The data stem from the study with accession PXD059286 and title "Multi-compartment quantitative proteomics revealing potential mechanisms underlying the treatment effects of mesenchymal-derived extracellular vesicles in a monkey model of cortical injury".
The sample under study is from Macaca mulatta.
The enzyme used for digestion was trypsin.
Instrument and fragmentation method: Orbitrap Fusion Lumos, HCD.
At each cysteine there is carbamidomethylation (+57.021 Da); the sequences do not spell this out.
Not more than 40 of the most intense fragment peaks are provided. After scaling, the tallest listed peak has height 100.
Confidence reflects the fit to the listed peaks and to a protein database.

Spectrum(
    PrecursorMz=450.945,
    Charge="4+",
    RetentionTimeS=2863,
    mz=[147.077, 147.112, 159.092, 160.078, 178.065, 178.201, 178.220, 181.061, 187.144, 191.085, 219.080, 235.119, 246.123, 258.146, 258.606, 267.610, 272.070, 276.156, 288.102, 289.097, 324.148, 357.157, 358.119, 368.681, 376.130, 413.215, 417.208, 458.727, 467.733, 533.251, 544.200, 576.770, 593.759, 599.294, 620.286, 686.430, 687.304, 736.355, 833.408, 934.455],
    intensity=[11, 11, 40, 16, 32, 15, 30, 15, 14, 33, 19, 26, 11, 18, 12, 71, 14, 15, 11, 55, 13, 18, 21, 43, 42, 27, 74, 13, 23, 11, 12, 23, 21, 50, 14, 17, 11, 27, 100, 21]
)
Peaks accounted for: 147.112 is y1+ +K, 276.156 is y2+ +E, 413.215 is y3+ +H, 599.294 is y4+ +W, 736.355 is y5+ +H, 368.681 is y5++, 246.123 is y5+++, 833.408 is y6+ +P, 417.208 is y6++, 934.455 is y7+ +T, 467.733 is y7++, 533.251 is y8++ +M, 576.770 is y9++ +S, 620.286 is y10++ +S, 289.097 is b2+ +CQ, 376.130 is b3+ +S, 258.146 is y2-H2O+, 458.727 is y7-H2O++, 272.070 is b2-NH3+, 358.119 is b3-H2O+, 544.200 is b4-H2O+, 191.085 is int. SM-CO, 219.080 is int. SM, 235.119 is int. PH, 324.148 is int. HW, 687.304 is int. PHWHE, 159.092 is imm(W)
Candidate: CQSWSSMTPHWHEK (confident)
PTMs: only the fixed ones; Formula: C78H109N23O23S2; Calculated monoisotopic mass: 1799.7508 Da; Bond coverage: 12 of 13; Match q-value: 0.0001; Protein: Plasminogen (PLG, P12545); Taxon: Macaca mulatta; Measured neutral mass: 1799.751 Da; Order taken from the database: C1-Q2